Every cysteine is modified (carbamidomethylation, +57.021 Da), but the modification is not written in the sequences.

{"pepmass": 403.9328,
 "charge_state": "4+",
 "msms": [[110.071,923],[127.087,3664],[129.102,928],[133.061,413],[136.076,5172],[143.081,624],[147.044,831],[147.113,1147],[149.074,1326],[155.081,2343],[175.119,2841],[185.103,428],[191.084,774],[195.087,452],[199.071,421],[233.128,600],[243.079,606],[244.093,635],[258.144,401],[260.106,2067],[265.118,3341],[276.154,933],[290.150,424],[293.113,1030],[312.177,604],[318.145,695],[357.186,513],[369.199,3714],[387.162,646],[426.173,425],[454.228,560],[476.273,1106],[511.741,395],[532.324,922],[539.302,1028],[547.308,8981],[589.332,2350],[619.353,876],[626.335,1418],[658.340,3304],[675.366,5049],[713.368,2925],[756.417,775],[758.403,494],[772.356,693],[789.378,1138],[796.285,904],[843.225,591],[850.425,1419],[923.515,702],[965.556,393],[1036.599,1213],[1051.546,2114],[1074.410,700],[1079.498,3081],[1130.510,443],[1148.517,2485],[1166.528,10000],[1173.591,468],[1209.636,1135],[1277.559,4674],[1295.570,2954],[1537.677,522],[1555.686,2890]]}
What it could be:
1. GPYESGS(+27.99)GHSSGLGHR: 80%
2. GPYES(+27.99)GSGHSSGLGHR: 5%
The doubt is over which residue is modified.
From protein: Hornerin (HRNR, Q86YZ3)
Taxon: Homo sapiens
Neutral mass: 1611.702 Da
Marked peaks (top candidate):
175.12 → y1
312.18 → y2
369.20 → y3
185.10 → y3++
539.30 → y5
626.34 → y6
713.37 → y7
357.19 → y7++
850.43 → y8
454.23 → y9++
511.74 → y10++
1079.50 → y11
1166.53 → y12
1295.57 → y13
1555.69 → y15
155.08 → b2
318.15 → b3
1074.41 → b11
1148.52 → y12-H2O
1277.56 → y13-H2O
1537.68 → y15-H2O
127.09 → a2
290.15 → a3
195.09 → internal GH
258.14 → internal SGL
265.12 → internal YE-CO
293.11 → internal YE
110.07 → immonium H
136.08 → immonium Y

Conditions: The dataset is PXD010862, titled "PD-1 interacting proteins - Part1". The sample analysed here came from Mus musculus. The sample was digested using trypsin. The data come from Orbitrap Fusion Lumos. Fragment peaks have been charge-reduced to 1+ wherever their charge could be determined.